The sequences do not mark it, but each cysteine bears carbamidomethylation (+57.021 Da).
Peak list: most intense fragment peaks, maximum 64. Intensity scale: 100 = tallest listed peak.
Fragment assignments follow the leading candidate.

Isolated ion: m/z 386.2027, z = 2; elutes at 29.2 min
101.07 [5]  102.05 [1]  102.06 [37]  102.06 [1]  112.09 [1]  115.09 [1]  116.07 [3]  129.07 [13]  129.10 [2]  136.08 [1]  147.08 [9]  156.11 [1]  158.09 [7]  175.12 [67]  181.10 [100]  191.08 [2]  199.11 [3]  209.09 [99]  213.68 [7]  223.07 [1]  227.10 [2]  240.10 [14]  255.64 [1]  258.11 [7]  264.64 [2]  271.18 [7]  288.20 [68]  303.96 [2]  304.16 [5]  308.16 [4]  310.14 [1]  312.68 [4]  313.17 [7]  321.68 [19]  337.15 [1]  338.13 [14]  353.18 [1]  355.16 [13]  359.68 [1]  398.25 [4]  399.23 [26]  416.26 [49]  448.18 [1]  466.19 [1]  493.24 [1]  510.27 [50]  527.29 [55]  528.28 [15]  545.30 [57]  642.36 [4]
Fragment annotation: [(175.12, "y1 +R"), (288.20, "y2 +L"), (416.26, "y4 +AG"), (545.30, "y5 +E"), (642.36, "y6 +P"), (321.68, "y6++"), (227.10, "b2 +EP"), (158.09, "y1-NH3"), (271.18, "y2-NH3"), (398.25, "y4-H2O"), (399.23, "y4-NH3"), (527.29, "y5-H2O"), (528.28, "y5-NH3"), (264.64, "y5-NH3++"), (312.68, "y6-H2O++"), (313.17, "y6-NH3++"), (209.09, "b2-H2O"), (338.13, "b3-H2O"), (466.19, "b5-H2O"), (102.06, "a1"), (199.11, "a2"), (101.07, "internal AG-CO"), (129.07, "internal AG"), (240.10, "internal EAG-H2O"), (258.11, "internal EAG"), (355.16, "internal PEAG"), (112.09, "imm R-NH3")]
Interpretation: EPEAGLR
Chance of being right: 0.40
Alternative assignments: EPEALGR, probability 0.35
Two adjacent residues could be the other way round.

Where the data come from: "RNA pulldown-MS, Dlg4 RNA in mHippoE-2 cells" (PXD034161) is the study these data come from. The sample material stems from Mus musculus. Sample conditions: strain: mHippoE-2; material: hippocampal cell line lysate; extract: RNA pulldown, streptavidin-agarose, biotin elution. Digestion protease: trypsin. MS instrument: Q Exactive HF.